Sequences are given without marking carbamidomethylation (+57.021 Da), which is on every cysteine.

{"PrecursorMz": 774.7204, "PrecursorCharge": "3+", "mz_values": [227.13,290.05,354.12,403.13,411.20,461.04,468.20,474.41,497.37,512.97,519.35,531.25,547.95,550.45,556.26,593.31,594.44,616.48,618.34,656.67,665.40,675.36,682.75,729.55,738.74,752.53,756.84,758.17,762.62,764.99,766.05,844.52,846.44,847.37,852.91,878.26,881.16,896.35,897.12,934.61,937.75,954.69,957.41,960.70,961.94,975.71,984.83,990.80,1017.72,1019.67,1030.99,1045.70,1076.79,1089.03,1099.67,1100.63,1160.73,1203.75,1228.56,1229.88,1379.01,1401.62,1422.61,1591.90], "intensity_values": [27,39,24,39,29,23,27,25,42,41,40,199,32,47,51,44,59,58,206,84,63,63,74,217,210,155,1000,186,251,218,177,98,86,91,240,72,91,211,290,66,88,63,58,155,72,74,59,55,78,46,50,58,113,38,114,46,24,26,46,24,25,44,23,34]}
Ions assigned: y2 at 290.05 | y3 at 403.13 | y4 at 474.41 | y9^2 at 497.37 | y5 at 531.25 | y10^2 at 547.95 | b11^2 at 550.45 | y6 at 618.34 | b13-18^2 at 656.67 | b13^2 at 665.40 | b14^2 at 738.74 | y14-18^2 at 752.53 | y8 at 846.44 | b16^2 at 852.91 | b17^2 at 896.35 | b19^2 at 960.70 | b11 at 1099.67 | b11 isotope at 1100.63 | b12 at 1228.56 | b15 at 1591.90
Leading candidate: LAAVTTDEQGIETFDISGALDR
Chance of being right: 0.99
Modifications: none
Molecular formula: C99H160N26O38
Matched intensity: 32%
Bond coverage: 10 of 21
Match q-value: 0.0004
Order not fixed by the main ion series: L1-I11, D21-R22

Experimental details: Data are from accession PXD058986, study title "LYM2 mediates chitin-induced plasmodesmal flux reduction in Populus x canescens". The sample is from Populus tremula x Populus alba. Conditions of this sample: strain: INRA 717-1B4; material: leaf; extract: chitin bead affinity pull-down, SDS-PAGE gel slice in-gel tryptic digest. Enzyme: trypsin. Mass spectrometer used: LTQ Orbitrap Velos. Fragment tolerance: 0.5 m/z.